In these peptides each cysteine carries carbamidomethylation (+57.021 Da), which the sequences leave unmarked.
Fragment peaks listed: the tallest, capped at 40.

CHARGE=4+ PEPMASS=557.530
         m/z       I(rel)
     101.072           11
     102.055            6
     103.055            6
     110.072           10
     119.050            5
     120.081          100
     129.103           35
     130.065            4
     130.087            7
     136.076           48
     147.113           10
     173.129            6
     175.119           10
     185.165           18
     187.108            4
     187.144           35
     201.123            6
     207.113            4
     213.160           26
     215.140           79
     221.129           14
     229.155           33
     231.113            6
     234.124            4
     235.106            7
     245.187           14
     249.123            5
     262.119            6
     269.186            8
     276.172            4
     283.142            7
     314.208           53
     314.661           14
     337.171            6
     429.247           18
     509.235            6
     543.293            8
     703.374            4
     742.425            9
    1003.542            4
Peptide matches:
1. FKDFYQFTFNFAKNPGQK: 90%
Chemical formula: C108H147N25O27 | Share of listed intensity explained: 40% | Bonds covered: 6 of 17 | From protein: DCN1-like protein 1 (DCUN1D1, Q96GG9) | Protein positions: 154-171 | Taxon: Homo sapiens | Measured neutral mass: 2226.091 Da
Fragment ions: y1 +K = 147.11 | y4 +PGQ = 429.25 | y5 +N = 543.29 | y7 +AK = 742.43 | y9 +NF = 1003.54 | b2 +FK = 276.17 | y1-H2O = 129.10 | y1-NH3 = 130.09 | int. PGQ = 283.14 | Imm-Q = 101.07 | Imm-F = 120.08 | Imm-Y = 136.08

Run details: The sample is from Homo sapiens. Conditions of this sample: material: primary fibroblasts; treatment: interleukin 1-beta; extract: cytoplasmic fraction; method: Q Exactive, data-dependent, label-free. Protein cleavage by trypsin. Precursor fragmentation: HCD.